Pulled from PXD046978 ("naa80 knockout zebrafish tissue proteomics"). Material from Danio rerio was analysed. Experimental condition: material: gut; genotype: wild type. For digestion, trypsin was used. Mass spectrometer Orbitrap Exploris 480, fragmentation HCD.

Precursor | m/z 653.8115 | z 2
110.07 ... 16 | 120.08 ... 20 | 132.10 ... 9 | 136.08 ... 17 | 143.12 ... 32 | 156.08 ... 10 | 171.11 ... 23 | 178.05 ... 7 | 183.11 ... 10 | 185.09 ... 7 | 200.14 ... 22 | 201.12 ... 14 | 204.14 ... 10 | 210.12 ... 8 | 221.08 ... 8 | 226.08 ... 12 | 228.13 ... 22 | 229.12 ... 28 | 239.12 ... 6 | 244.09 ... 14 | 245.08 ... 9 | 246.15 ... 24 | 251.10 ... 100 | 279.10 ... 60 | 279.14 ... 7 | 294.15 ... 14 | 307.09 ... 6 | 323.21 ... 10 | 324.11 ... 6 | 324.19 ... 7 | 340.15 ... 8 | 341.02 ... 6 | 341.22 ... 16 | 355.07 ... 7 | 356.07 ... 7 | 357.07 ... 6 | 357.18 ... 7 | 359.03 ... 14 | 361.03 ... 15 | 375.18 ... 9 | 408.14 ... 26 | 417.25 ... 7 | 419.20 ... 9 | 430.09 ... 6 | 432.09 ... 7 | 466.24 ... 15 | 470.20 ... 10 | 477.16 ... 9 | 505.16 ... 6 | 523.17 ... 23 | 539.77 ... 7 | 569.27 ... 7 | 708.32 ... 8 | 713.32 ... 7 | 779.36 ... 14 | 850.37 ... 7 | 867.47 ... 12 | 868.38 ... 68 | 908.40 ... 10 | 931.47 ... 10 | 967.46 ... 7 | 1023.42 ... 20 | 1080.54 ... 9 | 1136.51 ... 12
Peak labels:
y2: 204.14
y4: 417.25
y6: 708.32
y7: 779.36
y8: 908.40
y9: 1023.42
y10: 1136.51
b2: 171.11
a2: 143.12
Rank 1: AVLDEAC[Carbamidomethyl]MNVGK
Probability correct: 90%
Could also be: none
Modifications: carbamidomethylation on C7; Elemental formula: C53H91N15O19S2; Share of listed intensity explained: 14%; Cleavages seen: 7 of 11